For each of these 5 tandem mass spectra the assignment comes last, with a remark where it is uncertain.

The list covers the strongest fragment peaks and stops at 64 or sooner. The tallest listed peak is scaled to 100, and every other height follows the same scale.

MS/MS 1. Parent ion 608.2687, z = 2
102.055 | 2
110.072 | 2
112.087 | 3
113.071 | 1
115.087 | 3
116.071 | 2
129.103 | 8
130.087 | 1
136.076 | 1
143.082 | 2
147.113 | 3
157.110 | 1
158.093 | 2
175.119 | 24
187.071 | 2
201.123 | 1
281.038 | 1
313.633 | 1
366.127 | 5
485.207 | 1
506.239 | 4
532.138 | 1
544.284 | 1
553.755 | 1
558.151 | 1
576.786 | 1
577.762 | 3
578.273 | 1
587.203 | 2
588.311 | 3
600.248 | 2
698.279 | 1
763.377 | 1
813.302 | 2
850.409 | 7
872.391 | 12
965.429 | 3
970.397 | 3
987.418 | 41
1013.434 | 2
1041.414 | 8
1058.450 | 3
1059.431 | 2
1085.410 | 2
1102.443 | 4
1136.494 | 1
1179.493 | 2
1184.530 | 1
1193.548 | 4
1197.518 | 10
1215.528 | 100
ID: IDDSKEAMER with a sodium ion in place of a proton (+21.982 Da) (unlocalised) (90%)
Fragment assignments:
102.055	E immonium
112.087	R-NH3 immonium
157.110	y1-H2O
158.093	y1-NH3
175.119	y1
201.123	a2
366.127	b3
485.207	y8-H2O++
506.239	y4
763.377	y6
850.409	y7
970.397	y8-NH3
987.418	y8
1041.414	b9
1085.410	y9-NH3
1102.443	y9
1215.528	precursor

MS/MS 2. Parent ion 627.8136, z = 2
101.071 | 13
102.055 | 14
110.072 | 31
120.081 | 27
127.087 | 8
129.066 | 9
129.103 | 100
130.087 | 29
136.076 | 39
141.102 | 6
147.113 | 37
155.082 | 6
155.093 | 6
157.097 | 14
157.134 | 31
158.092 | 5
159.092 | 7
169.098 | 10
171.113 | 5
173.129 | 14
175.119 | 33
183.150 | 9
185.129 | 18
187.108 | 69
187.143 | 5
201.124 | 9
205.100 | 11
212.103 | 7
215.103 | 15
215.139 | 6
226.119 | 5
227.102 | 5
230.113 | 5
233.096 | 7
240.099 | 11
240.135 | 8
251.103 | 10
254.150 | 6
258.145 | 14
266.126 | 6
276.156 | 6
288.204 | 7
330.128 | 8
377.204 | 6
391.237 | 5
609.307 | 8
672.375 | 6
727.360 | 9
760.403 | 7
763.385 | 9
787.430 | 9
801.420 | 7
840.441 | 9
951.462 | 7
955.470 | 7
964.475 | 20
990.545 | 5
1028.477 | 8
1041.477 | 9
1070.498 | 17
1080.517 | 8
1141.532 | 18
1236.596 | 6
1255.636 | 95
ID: LADDLSTLQEK and a sodium ion in place of a proton (+21.982 Da), position not fixed by the fragments (90%)
Fragment assignments:
101.071	Q immonium
129.103	y1-H2O
130.087	y1-NH3
147.113	y1
157.134	a2
185.129	b2
727.360	y6
840.441	y7
955.470	y8
1070.498	y9
1141.532	y10

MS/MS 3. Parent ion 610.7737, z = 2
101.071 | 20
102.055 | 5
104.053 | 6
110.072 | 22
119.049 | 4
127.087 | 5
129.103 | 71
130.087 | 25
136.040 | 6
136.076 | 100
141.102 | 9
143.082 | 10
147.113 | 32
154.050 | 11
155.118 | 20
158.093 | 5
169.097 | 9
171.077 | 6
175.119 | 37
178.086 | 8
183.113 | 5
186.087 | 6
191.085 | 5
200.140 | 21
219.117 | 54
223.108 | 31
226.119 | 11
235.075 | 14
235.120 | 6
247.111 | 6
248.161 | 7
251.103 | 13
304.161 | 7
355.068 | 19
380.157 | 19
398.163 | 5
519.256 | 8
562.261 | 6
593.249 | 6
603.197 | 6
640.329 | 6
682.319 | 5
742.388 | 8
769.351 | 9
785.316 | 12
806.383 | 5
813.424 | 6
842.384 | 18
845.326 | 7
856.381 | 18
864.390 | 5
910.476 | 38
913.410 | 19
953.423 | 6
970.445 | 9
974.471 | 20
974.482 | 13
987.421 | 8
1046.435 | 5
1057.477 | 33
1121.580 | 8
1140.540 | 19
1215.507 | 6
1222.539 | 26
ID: YSQSDLEQTK + a sodium ion in place of a proton (+21.982 Da) (site open) (90%)
Fragment assignments:
101.071	Q immonium
129.103	y1-H2O
130.087	y1-NH3
136.076	Y immonium
147.113	y1
223.108	a2
248.161	y2
251.103	b2
640.329	y5
842.384	y7
845.326	b7
953.423	y8-NH3
970.445	y8
1057.477	y9

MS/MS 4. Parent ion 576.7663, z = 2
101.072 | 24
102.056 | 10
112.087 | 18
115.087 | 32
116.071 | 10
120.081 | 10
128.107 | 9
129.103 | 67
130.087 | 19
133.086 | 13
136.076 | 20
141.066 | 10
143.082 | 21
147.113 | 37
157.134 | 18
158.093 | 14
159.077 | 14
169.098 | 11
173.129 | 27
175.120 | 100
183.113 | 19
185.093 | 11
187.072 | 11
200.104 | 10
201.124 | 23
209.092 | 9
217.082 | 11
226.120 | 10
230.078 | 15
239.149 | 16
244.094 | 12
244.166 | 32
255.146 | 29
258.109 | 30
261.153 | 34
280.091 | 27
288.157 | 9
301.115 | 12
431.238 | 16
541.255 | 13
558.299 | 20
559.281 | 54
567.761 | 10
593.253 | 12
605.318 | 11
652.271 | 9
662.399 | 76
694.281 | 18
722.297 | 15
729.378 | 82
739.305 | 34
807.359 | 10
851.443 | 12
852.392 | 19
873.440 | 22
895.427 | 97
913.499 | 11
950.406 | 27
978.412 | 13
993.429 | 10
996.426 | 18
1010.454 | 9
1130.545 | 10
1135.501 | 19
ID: AADALEEQQR with a sodium ion in place of a proton (+21.982 Da) (unlocalised) (90%)
Fragment assignments:
101.072	Q immonium
102.056	E immonium
112.087	R-NH3 immonium
115.087	a2
143.082	b2
158.093	y1-NH3
175.120	y1
258.109	b3
431.238	y3
567.761	precursor-H2O++
593.253	b6
694.281	y5-NH3
722.297	b7
807.359	y6-NH3
895.427	y7
978.412	b9
993.429	y8-NH3
1010.454	y8

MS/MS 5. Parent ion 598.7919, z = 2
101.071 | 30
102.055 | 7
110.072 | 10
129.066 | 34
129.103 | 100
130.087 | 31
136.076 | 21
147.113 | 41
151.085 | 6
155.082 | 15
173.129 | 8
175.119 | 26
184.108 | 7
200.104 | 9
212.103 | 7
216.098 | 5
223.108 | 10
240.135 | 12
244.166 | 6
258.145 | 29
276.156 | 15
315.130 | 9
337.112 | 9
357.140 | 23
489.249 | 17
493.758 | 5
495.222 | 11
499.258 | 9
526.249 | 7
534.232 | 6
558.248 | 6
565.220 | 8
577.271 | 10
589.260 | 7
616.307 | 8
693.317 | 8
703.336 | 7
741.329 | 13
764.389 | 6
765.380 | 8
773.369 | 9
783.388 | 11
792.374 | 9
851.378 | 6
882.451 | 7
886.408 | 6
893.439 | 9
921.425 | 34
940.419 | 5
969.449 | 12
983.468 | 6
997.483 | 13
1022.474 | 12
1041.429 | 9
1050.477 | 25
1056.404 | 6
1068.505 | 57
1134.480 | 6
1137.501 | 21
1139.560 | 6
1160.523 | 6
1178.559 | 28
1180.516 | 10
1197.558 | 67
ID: no peptide assigned

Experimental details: The sample analysed here came from Homo sapiens. The study maps chromatin-bound STAG1 (SA1) interaction partners in HCT116 cells with and without acute auxin-induced RAD21 (cohesin) degradation. SA1 immunoprecipitations from untreated, auxin-treated, control siRNA and SA1 siRNA cells, plus IgG mock pulldowns, were compared by label-free quantification in three biological replicates. The digesting enzyme was trypsin. The instrument was Q Exactive. Fragment m/z values are singly charged equivalents where a charge could be assigned, and as recorded otherwise.